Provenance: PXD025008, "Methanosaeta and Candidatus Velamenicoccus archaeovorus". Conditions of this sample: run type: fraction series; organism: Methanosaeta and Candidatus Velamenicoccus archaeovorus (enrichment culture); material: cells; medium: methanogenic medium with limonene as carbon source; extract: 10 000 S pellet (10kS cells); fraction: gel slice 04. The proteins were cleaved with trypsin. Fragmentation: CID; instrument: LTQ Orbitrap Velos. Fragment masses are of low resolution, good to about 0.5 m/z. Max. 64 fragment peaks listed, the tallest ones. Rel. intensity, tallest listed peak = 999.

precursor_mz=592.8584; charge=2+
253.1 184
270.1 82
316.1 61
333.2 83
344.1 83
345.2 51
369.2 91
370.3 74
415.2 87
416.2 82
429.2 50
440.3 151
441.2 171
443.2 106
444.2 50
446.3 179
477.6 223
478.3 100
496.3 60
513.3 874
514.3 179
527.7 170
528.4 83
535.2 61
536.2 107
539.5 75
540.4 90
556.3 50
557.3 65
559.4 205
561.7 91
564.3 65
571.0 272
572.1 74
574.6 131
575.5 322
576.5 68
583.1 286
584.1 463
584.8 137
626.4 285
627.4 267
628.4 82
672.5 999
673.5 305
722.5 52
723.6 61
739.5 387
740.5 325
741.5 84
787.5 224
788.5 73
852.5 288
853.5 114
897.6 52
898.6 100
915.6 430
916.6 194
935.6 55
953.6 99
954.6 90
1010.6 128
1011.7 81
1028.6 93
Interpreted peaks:
- y3 +TGR, 333.2
- y4 +L, 446.3
- y5 +L, 559.4
- y6 +L, 672.5
- y7 +D, 787.5
- y8 +Q, 915.6
- b2 +LR, 270.1
- b4 +QD, 513.3
- b5 +L, 626.4
- b6 +L, 739.5
- b7 +L, 852.5
- b8 +T, 953.6
- b9 +G, 1010.6
- y3-NH3, 316.1
- y4-NH3, 429.2
- y8-H2O, 897.6
- y8-NH3, 898.6
- b2-NH3, 253.1
- b4-NH3, 496.3
- b6-NH3, 722.5
- b8-H2O, 935.6
- p-H2O^2, 584.1
- b4 M+1, 514.3
- y6 M+1, 673.5
- y7 M+1, 788.5
- b7 M+1, 853.5
- y8 M+1, 916.6
- b9 M+1, 1011.7
Sequence: LRQDLLLTGR
Est. probability: 99%
Chemical formula: C51H93N17O15
Calculated monoisotopic mass: 1183.7037 Da
Explained intensity: 59%
Bond coverage: 8 of 9
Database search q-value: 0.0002
Observed mass: 1183.702 Da